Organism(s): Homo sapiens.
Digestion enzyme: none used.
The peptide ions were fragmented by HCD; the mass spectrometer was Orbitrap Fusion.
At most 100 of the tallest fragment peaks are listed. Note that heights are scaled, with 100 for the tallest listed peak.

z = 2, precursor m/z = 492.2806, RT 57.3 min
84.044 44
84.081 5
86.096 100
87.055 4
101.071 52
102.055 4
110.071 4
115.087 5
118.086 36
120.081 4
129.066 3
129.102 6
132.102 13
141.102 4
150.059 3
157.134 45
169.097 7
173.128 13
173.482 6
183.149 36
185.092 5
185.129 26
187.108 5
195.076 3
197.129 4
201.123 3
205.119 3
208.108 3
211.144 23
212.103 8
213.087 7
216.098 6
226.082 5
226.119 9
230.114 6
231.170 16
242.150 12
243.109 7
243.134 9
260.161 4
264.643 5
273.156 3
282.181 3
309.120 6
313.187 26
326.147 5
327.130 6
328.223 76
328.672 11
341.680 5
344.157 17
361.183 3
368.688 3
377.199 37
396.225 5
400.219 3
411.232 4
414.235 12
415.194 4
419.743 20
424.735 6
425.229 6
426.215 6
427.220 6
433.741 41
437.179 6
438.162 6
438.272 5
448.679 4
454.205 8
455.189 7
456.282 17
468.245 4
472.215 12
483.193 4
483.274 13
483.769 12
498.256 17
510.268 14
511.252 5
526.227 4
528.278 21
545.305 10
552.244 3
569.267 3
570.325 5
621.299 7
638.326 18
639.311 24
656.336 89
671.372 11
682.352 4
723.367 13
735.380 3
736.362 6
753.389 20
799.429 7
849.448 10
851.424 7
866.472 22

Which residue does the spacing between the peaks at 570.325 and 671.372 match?
The match is threonine (T): gap 101.047, residue mass 101.048.

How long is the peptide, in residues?
It has 9 residues.

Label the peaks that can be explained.
118.086	y1 +V
231.170	y2 +L
328.223	y3 +P
456.282	y4 +Q
570.325	y5 +N
671.372	y6 +T
799.429	y7 +Q
185.129	b2 +AL
313.187	b3 +Q
414.235	b4 +T
528.278	b5 +N
656.336	b6 +Q
753.389	b7 +P
866.472	b8 +L
438.272	y4-H2O
396.225	b4-H2O
510.268	b5-H2O
511.252	b5-NH3
638.326	b6-H2O
639.311	b6-NH3
735.380	b7-H2O
736.362	b7-NH3
849.448	b8-NH3
157.134	a2
483.274	parent-H2O++
483.769	parent-NH3++
183.149	int PL-CO
211.144	int PL
212.103	int QT-H2O
216.098	int TN
226.119	int QP
230.114	int QT
242.150	int LQ
243.109	int NQ
326.147	int QTN-H2O
344.157	int QTN
472.215	int QTNQ
84.044	immonium Q-NH3
86.096	immonium L/I
87.055	immonium N
101.071	immonium Q

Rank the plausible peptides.
ALQTNQPLV (confidence 0.99)

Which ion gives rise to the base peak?
m/z 86.096 = immonium L/I; the immonium ion of leucine or isoleucine.

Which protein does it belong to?
BBSome complex assembly protein BBS10 (BBS10, Q8TAM1), residues 664 to 672.

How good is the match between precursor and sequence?
Calculation gives m/z 492.2796, hence an error of +1.9 ppm.